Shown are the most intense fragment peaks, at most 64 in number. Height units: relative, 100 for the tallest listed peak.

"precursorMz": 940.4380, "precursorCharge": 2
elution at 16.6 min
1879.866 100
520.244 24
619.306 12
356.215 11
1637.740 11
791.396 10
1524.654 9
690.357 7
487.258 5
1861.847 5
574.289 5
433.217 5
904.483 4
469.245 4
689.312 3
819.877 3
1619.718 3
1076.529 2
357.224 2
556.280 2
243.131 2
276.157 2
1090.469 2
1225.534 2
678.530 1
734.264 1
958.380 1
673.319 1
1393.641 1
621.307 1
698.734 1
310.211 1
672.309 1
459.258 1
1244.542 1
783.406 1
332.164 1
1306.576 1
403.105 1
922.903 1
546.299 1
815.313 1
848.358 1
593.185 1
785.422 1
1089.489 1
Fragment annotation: 243.131 [b2], 332.164 [internal LMS], 356.215 [b3], 403.105 [internal DDGD], 433.217 [y4], 459.258 [a4], 469.245 [b4-H2O], 487.258 [b4], 520.244 [y5], 556.280 [b5-H2O], 574.289 [b5], 619.306 [y6], 673.319 [y7-NH3], 689.312 [b6], 690.357 [y7], 791.396 [y8], 904.483 [y9], 958.380 [b9-H2O], 1076.529 [y11], 1089.489 [b10], 1306.576 [y13], 1393.641 [y14], 1524.654 [y15], 1619.718 [y16-H2O], 1637.740 [y16], 1879.866 [parent]
Interpretation: ELLMSDDGDITAVSSGNR (confident)
Modifications: none
Molecular formula: C75H126N22O32S
Error: -0.8 ppm
Bond coverage: 12 of 17
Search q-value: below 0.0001
Neutral mass: 1878.861 Da
Order not fixed by the main ion series: E1-L2, G8-D9, S15-R18

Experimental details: The sample comes from Saccharomyces cerevisiae. Recorded for this sample: strain: BY4741; material: isolated vacuoles; genotype: vps35 deletion; time: stationary phase. Protease used: trypsin. Spectrometer: timsTOF Pro.